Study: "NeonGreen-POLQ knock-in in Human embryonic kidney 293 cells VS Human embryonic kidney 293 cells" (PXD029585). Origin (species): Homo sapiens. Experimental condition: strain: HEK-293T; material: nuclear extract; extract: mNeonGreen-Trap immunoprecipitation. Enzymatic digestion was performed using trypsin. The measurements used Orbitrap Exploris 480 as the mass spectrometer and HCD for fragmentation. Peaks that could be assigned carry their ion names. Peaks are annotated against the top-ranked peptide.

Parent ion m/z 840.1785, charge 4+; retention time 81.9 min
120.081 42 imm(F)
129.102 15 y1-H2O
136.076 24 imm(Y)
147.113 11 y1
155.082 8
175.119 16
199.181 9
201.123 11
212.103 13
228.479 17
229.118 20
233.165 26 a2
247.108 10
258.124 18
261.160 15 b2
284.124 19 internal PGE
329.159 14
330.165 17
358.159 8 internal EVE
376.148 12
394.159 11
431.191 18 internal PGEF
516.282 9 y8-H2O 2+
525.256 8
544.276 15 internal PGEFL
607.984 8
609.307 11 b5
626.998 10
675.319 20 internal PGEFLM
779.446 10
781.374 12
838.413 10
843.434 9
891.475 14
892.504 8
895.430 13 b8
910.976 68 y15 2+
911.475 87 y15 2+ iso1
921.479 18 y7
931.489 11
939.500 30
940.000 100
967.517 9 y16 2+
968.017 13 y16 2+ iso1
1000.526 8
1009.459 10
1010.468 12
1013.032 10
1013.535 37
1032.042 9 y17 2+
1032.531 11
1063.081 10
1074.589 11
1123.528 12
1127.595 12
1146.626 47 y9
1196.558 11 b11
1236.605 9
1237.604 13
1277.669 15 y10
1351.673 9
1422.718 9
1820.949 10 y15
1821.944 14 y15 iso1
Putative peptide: FLSNFSAQTAEVEIPGEFLMPKPTHYYIK (confidence 0.90)
Mods: none
Molecular formula: C158H233N35O44S
Precursor error: +1.7 ppm
Explained intensity: 49%
Bonds covered: 11 of 28
Organism: Homo sapiens
Residues whose order the peaks leave open: F1-L2, S3-F5, S6-Q8, T9-E11, P15-L19, P21-K22, P23-I28